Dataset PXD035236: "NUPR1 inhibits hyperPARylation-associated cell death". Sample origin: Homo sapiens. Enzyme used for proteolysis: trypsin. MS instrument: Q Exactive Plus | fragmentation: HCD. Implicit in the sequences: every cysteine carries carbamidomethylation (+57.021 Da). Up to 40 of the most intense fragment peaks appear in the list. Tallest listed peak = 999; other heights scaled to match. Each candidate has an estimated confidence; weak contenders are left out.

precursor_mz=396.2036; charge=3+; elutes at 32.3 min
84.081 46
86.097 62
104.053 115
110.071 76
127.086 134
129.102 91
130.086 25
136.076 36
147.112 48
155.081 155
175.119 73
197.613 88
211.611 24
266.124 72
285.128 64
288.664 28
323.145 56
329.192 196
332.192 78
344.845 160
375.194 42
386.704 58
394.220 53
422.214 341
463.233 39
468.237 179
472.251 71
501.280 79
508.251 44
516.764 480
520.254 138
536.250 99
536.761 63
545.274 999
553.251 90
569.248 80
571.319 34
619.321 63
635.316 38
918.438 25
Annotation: a2 (127.086), imm(Y) (136.076), b2 (155.081), y1 (175.119), y6^2 (329.192), y9^3 (344.845), y7^2 (386.704), y8^2 (468.237), y5 (501.280), y9-NH3^2 (508.251), y9^2 (516.764), y10-NH3^2 (536.761), y10^2 (545.274), y8-NH3 (918.438)
Proposed peptide: PGPYDRPGTAR
How sure: 99%
Monoisotopic mass: 1185.5891 Da
Error: -0.1 ppm
Intensity explained: 58%
Backbone bonds with an ion: 7 of 10
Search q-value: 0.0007
Source protein: Heterogeneous nuclear ribonucleoprotein F (HNRNPF, P52597)
Organism: Homo sapiens
Measured neutral mass: 1185.589 Da